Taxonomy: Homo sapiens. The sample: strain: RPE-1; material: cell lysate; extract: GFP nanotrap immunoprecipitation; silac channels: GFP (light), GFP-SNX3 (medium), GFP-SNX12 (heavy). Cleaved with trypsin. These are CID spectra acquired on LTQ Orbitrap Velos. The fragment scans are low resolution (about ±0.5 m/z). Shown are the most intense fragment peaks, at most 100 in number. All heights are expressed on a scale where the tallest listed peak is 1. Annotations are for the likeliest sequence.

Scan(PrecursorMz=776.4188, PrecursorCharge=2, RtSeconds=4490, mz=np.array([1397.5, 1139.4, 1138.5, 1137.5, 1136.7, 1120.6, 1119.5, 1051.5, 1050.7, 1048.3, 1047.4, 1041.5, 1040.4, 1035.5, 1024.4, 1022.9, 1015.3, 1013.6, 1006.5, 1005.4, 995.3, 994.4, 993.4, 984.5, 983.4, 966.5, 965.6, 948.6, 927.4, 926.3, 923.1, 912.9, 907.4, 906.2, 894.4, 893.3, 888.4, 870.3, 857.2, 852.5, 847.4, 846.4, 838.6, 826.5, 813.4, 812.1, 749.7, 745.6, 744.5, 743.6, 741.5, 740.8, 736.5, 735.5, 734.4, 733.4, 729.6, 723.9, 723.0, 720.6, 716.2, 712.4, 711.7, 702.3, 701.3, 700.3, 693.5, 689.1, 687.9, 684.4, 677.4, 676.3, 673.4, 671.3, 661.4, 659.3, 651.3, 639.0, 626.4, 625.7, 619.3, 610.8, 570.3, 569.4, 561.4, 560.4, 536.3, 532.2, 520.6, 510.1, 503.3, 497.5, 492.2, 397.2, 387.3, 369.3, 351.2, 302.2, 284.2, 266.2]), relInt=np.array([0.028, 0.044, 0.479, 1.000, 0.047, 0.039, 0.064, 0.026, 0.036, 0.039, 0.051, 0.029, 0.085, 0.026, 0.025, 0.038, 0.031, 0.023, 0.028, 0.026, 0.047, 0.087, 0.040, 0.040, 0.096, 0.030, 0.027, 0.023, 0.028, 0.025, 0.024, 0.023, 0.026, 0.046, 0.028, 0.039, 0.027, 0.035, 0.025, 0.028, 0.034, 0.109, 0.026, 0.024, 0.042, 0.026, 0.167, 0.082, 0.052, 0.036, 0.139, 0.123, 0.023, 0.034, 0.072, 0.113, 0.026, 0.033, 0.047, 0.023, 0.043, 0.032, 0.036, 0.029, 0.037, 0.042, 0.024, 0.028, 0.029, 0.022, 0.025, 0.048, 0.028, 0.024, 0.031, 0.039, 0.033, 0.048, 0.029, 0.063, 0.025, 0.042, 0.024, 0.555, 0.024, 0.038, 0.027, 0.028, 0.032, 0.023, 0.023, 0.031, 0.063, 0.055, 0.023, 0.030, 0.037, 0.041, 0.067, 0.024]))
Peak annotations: 369.3 -> y3, 532.2 -> y4, 619.3 -> y5, 733.4 -> y6, 846.4 -> y7, 983.4 -> y8, 1040.4 -> y9, 1137.5 -> y10, 569.4 -> y10++, 302.2 -> b3, 1397.5 -> b13, 1119.5 -> y10-H2O, 397.2 -> b4-H2O, 847.4 -> y7 isotope, 984.5 -> y8 isotope, 1041.5 -> y9 isotope, 1138.5 -> y10 isotope
Sequence: EATIPGHLNSYTIK[Label:13C(6)15N(2)] (near certain, 99%)
Theoretical neutral mass: 1550.8184 Da
Precursor mass error: +3.0 ppm
Backbone bonds with an ion: 10 of 13
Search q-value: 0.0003
Protein: Fibronectin (FN1, P02751)
Location: 656-669
Precursor neutral mass: 1550.823 Da